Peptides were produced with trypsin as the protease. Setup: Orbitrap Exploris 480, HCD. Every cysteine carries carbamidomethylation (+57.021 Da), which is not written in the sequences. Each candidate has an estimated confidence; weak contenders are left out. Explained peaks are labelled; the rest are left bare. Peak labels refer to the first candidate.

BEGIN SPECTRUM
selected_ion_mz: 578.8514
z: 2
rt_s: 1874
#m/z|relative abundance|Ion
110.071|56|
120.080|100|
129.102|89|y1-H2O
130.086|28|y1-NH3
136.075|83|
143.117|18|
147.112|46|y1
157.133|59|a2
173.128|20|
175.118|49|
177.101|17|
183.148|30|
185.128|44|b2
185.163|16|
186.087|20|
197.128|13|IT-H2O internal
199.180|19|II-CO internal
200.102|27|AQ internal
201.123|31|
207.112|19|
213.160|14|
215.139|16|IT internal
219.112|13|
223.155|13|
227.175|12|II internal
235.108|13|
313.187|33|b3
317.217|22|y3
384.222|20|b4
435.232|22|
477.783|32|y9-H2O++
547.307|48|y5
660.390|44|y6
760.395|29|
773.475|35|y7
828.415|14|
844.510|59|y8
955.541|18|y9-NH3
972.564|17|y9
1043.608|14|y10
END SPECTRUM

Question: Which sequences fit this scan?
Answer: LAQAIITEGLK
Estimated confidence: 0.99